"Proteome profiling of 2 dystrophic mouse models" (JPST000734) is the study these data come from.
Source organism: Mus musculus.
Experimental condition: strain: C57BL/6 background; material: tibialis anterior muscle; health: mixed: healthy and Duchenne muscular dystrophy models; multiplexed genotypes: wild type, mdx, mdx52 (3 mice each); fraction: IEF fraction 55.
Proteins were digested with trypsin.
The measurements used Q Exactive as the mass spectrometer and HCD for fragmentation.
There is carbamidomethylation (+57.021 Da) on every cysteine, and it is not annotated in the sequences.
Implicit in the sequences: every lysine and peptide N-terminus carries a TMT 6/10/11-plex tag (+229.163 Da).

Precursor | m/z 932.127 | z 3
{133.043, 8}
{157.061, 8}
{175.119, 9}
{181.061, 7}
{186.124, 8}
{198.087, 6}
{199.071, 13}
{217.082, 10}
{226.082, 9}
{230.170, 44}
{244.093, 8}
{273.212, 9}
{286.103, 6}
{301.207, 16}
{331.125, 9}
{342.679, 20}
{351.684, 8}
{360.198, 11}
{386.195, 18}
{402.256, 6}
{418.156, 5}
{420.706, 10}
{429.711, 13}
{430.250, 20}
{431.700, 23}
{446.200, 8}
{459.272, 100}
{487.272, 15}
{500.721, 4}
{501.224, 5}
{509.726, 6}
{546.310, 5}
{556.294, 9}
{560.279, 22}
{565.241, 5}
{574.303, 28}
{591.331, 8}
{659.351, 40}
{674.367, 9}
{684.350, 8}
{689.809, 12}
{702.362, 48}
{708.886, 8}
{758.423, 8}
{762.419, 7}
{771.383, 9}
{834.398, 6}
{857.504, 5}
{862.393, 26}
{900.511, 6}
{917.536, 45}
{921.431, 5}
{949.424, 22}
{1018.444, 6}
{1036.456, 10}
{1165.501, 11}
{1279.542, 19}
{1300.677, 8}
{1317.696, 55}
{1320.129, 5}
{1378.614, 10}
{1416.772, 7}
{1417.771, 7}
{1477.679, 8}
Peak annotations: 175.119 -> y1 +R, 560.279 -> y5, 917.536 -> y6 +K, 459.272 -> y6^2, 1317.696 -> y10, 659.351 -> y10^2, 1416.772 -> y11 +V, 708.886 -> y11^2, 758.423 -> y12^2 +V, 301.207 -> b1 +A, 430.250 -> b2 +E, 487.272 -> b3 +G, 574.303 -> b4 +S, 702.362 -> b5 +Q, 862.393 -> b6 +C, 949.424 -> b7 +S, 1036.456 -> b8 +S, 1165.501 -> b9 +E, 1279.542 -> b10 +N, 1378.614 -> b11 +V, 1477.679 -> b12 +V, 446.200 -> y4-NH3, 900.511 -> y6-NH3, 1300.677 -> y10-NH3, 556.294 -> b4-H2O, 684.350 -> b5-H2O, 1018.444 -> b8-H2O, 273.212 -> a1, 402.256 -> a2, 546.310 -> a4, 674.367 -> a5, 834.398 -> a6, 921.431 -> a7, 199.071 -> internal SE-H2O, 217.082 -> internal SE, 226.082 -> internal EN-H2O, 244.093 -> internal EN, 331.125 -> internal SEN, 418.156 -> internal SSEN, 133.043 -> Imm-C(cam), 230.170 -> cleaved tag, 1417.771 -> y11 M+1
Call: AEGSQCSSENVVPSTDKPNSSR [0.99]
Modified residues: only the fixed ones | Chemical formula: C107[13C]8H190N32[15N]2O44S | Species: Mus musculus | Observed mass: 2793.359 Da